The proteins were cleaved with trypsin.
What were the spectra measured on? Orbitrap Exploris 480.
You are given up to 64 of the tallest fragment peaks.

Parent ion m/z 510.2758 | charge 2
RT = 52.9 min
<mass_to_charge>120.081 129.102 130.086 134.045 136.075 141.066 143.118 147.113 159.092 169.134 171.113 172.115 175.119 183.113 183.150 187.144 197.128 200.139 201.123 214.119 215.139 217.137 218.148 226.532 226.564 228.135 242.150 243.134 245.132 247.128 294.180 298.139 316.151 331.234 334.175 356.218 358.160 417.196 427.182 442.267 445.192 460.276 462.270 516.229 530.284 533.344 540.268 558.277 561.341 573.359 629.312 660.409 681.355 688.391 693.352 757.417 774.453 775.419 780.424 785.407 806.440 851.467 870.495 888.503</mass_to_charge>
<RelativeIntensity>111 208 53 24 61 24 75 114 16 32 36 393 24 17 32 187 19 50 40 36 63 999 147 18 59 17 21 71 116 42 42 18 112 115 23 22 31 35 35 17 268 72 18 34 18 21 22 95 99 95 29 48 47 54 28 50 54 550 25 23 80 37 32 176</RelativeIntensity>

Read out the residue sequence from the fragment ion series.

Precursor neutral mass is 1018.537 Da (m/z 510.2758, charge state 2+).

Start at 19.018 (water plus a proton) and follow the y series from the C-terminus:
y1 147.113: +128.095 = K
y2 218.148: +71.035 = A
y3 331.234: +113.086 = L/I
y4 460.276: +129.042 = E
y5 573.359: +113.083 = L/I
y6 688.391: +115.032 = D
y7 775.419: +87.028 = S
y8 888.503: +113.084 = L/I
Gap between the last y ion and the whole peptide (MH+): 131.04 = M

Answer: the peptide is MLSDIEIAK, with calculated mass 1018.537 Da. Telling L from I takes more than these masses.

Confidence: very strong
Annotated peaks:
129.102	y1-H2O
130.086	y1-NH3
147.113	y1
200.139	y2-H2O
201.123	y2-NH3
215.139	IE-CO internal
217.137	a2
218.148	y2
243.134	IE internal
245.132	b2
298.139	LSD-H2O internal
316.151	LSD internal
331.234	y3
356.218	IEI internal
358.160	DIE internal
442.267	y4-H2O
445.192	SDIE internal
460.276	y4
573.359	y5
688.391	y6
775.419	y7
870.495	y8-H2O
888.503	y8